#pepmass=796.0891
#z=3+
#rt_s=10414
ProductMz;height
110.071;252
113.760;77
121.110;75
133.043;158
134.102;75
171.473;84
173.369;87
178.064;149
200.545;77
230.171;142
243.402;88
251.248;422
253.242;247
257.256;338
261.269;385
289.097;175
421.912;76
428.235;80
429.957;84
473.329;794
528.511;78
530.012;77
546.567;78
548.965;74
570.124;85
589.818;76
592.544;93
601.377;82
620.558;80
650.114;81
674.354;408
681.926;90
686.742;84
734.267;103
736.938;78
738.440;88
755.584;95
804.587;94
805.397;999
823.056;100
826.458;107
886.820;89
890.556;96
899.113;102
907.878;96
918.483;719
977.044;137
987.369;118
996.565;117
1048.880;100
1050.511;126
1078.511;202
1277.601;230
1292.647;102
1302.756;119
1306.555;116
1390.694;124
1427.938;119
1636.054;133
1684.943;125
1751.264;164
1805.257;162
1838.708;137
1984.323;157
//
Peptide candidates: {"[TMT6plex]-TIDDMIC[Carbamidomethyl]QAIVASHEPK[TMT6plex]": "99%"}
Modifications: a TMT 6/10/11-plex tag on the N-terminus, carbamidomethylation on C7 and a TMT 6/10/11-plex tag on K17; Calculated monoisotopic mass: 2385.2438 Da; Precursor error: +0.7 ppm; Intensity explained: 42%; Bond coverage: 8 of 16; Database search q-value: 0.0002; Precursor neutral mass: 2385.245 Da
Peak assignments:
805.40 → b_5
473.33 → y_2
918.48 → b_6
674.35 → b_4
110.07 → imm H
1277.60 → b_9
1078.51 → b_7
133.04 → imm C(cam)
230.17 → intact tag
1050.51 → a_7
1390.69 → b_10
996.57 → y_7
826.46 → y_5

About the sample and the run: The sample under study is from Mytilus galloprovincialis. Enzyme: trypsin. Measured on LTQ Orbitrap Elite.